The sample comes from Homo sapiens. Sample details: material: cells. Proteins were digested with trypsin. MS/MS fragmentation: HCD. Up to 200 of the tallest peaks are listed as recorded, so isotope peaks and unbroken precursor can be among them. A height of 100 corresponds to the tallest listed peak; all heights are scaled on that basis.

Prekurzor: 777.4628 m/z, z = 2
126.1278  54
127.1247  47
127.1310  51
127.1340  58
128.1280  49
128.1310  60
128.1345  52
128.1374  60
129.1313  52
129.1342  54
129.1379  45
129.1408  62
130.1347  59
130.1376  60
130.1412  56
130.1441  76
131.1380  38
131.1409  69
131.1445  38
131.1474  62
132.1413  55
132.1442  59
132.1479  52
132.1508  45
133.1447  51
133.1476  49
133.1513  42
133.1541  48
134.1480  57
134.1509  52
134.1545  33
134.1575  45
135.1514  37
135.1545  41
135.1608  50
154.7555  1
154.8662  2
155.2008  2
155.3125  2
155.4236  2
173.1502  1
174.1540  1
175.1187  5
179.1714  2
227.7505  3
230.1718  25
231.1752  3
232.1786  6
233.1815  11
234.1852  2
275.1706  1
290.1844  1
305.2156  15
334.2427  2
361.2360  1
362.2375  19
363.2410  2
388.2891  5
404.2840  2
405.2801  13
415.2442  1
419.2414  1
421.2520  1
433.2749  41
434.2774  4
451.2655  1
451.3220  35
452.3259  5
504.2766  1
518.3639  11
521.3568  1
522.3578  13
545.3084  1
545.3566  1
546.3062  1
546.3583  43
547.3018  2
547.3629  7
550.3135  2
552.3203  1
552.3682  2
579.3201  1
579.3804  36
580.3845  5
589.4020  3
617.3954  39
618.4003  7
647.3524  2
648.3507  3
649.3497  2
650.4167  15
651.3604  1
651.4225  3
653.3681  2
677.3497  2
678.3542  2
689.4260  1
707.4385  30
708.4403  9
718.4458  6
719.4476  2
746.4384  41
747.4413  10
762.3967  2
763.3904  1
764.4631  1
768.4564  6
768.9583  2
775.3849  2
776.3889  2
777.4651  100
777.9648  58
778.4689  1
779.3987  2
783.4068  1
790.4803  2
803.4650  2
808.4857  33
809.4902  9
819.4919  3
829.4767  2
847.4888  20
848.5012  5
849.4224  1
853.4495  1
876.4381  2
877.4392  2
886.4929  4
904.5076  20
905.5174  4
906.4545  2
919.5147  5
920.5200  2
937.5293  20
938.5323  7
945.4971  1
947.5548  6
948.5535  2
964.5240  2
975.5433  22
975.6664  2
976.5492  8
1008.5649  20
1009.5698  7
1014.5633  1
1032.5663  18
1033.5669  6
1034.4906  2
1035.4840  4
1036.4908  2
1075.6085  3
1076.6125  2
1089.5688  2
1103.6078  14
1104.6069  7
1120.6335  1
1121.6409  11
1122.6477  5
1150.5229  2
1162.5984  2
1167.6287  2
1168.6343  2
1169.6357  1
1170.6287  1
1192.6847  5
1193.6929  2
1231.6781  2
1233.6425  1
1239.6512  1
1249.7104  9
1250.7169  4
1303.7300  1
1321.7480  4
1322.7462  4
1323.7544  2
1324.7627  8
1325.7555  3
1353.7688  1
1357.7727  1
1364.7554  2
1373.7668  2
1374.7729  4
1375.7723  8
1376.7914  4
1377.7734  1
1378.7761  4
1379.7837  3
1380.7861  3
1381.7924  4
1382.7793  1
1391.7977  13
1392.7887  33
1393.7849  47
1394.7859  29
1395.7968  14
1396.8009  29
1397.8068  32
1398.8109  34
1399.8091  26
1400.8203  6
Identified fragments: 451.3220 (y1 +K[+304.2071]), 522.3578 (y2 +A), 579.3804 (y3 +G), 650.4167 (y4 +A), 707.4385 (y5 +G), 808.4857 (y6 +T), 937.5293 (y7 +E), 1008.5649 (y8 +A), 1121.6409 (y9 +L), 1192.6847 (y10 +A), 362.2375 (b1 +[+304.2071]-G), 433.2749 (b2 +A), 546.3583 (b3 +L), 617.3954 (b4 +A), 746.4384 (b5 +E), 847.4888 (b6 +T), 904.5076 (b7 +G), 975.5433 (b8 +A), 1032.5663 (b9 +G), 1103.6078 (b10 +A), 790.4803 (y6-H2O), 919.5147 (y7-H2O), 552.3203 (y9-H2O++), 829.4767 (b6-H2O), 886.4929 (b7-H2O), 1014.5633 (b9-H2O), 334.2427 (a1), 405.2801 (a2), 518.3639 (a3), 589.4020 (a4), 718.4458 (a5), 819.4919 (a6), 947.5548 (a8), 1075.6085 (a10), 768.4564 (precursor-H2O++), 777.4651 (precursor++), 305.2156 (whole tag), 126.1278 (tag reporter), 127.1247 (tag reporter), 127.1310 (tag reporter), 127.1340 (tag reporter), 128.1280 (tag reporter), 128.1310 (tag reporter), 128.1345 (tag reporter), 128.1374 (tag reporter), 129.1313 (tag reporter), 129.1342 (tag reporter), 129.1379 (tag reporter), 129.1408 (tag reporter), 130.1347 (tag reporter), 130.1376 (tag reporter), 130.1412 (tag reporter), 130.1441 (tag reporter), 131.1380 (tag reporter), 131.1409 (tag reporter), 131.1445 (tag reporter), 131.1474 (tag reporter), 132.1413 (tag reporter), 132.1442 (tag reporter), 132.1479 (tag reporter), 132.1508 (tag reporter), 133.1447 (tag reporter), 133.1476 (tag reporter), 133.1513 (tag reporter), 133.1541 (tag reporter), 134.1480 (tag reporter), 134.1509 (tag reporter), 134.1545 (tag reporter), 134.1575 (tag reporter), 135.1514 (tag reporter), 135.1545 (tag reporter), 135.1608 (tag reporter), 363.2410 (b1 isotope), 434.2774 (b2 isotope), 452.3259 (y1 isotope), 547.3629 (b3 isotope), 580.3845 (y3 isotope), 618.4003 (b4 isotope), 651.4225 (y4 isotope), 708.4403 (y5 isotope), 719.4476 (a5 isotope), 747.4413 (b5 isotope), 768.9583 (precursor-H2O++ isotope), 777.9648 (precursor++ isotope), 778.4689 (precursor++ 2nd isotope), 809.4902 (y6 isotope), 905.5174 (b7 isotope), 920.5200 (y7-H2O isotope), 938.5323 (y7 isotope), 948.5535 (a8 isotope), 976.5492 (b8 isotope), 1009.5698 (y8 isotope), 1033.5669 (b9 isotope), 1076.6125 (a10 isotope), 1104.6069 (b10 isotope), 1122.6477 (y9 isotope), 1193.6929 (y10 isotope)
Candidates:
* [+304.2071]-GALAETGAGAK[+304.2071] [firm, 99%]
Modifications: a TMTpro tag on the N-terminus and a TMTpro tag on K11 | Molecular formula: C55[13C]14H118N14[15N]4O21 | Error: +2.6 ppm | Matched intensity: 84% | Cleavages seen: 10 of 10 | From protein: Small ribosomal subunit protein uS5m (MRPS5, P82675) | Residues: 101-111 | Species: Homo sapiens | Stretches of unproven order: none
Probably mixed in: [+304.2071]-VDENNPEYLR (2+), giving 175.1187 (y1), 451.2655 (y3), 648.3507 (b3), 762.3967 (b4), 876.4381 (b5), 1034.4906 (y8)